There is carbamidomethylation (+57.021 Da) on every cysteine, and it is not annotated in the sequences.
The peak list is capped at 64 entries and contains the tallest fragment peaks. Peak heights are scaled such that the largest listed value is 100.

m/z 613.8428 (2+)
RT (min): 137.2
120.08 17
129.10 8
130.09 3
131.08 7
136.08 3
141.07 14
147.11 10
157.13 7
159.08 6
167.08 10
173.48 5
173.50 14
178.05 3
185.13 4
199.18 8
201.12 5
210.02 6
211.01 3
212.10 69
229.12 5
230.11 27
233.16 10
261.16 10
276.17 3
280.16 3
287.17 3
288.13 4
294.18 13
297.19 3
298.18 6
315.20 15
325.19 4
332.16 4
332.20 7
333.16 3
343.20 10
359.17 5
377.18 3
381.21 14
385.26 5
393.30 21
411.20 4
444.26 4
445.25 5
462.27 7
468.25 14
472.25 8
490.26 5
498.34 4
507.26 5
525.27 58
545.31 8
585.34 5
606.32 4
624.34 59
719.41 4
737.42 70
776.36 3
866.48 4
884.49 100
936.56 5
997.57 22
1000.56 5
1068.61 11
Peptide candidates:
1. GTALFLVGSSFK - 99%
Formula: C58H91N13O16; Calculated monoisotopic mass: 1225.6707 Da; Cleavages seen: 10 of 11; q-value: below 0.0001; Order taken from the database: G1-T2
Marked peaks: 120.08 = immonium F; 129.10 = y(1)-18; 130.09 = y(1)-17; 131.08 = a(2); 141.07 = b(2)-18; 147.11 = y(1); 157.13 = internal AL-28; 159.08 = b(2); 185.13 = internal AL; 212.10 = b(3)-18; 230.11 = b(3); 233.16 = internal LF-28; 261.16 = internal LF; 276.17 = y(2)-18; 294.18 = y(2); 315.20 = a(4); 325.19 = b(4)-18; 332.20 = internal ALF; 343.20 = b(4); 381.21 = y(3); 462.27 = a(5); 468.25 = y(4); 472.25 = b(5)-18; 490.26 = b(5); 507.26 = y(5)-18; 525.27 = y(5); 606.32 = y(6)-18; 624.34 = y(6); 719.41 = y(7)-18; 737.42 = y(7); 866.48 = y(8)-18; 884.49 = y(8); 997.57 = y(9); 1068.61 = y(10)

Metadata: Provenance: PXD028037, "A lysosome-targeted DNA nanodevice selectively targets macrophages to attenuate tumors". The biological material was derived from Mus musculus. Proteins were proteolysed with trypsin. Mass spectrometer: Orbitrap Fusion Lumos. Fragmentation method: HCD.